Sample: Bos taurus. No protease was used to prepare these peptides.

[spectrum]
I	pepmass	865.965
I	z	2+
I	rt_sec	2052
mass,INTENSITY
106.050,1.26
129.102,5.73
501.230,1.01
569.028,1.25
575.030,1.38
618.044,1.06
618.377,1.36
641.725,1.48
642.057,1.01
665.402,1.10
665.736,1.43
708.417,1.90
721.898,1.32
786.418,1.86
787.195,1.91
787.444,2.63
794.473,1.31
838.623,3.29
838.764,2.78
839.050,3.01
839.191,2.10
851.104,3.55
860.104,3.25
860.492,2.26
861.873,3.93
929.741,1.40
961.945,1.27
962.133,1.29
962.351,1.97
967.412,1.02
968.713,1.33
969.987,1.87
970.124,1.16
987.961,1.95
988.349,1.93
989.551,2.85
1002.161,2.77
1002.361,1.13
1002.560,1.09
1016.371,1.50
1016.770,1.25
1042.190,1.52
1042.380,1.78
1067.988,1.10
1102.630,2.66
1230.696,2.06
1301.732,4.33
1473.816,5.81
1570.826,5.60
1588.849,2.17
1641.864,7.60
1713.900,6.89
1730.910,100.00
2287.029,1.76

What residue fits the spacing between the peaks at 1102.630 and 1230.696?
Measured gap 128.066 versus residue mass 128.059: a match to glutamine (Q).

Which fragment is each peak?
989.551 (y8) | 1102.630 (y9 +I) | 1230.696 (y10 +Q) | 1301.732 (y11 +A) | 1473.816 (y13 +TA) | 1588.849 (y14 +D) | 501.230 (b6) | 1570.826 (b14) | 1641.864 (b15 +A) | 786.418 (y14-17^2) | 1730.910 (parent)

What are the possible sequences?
AADTAAQITKRKWEAA [99%]

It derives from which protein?
BOLA class I histocompatibility antigen, alpha chain BL3-7 (P13753), residues 162 to 177 (shared; other genes: 83).

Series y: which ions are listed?
y8, y9, y10, y11, y13 and y14.

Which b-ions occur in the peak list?
b6, b14 and b15.

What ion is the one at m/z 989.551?
The peak at m/z 989.551 is y8: the last 8 residues (TKRKWEAA), charge 1+.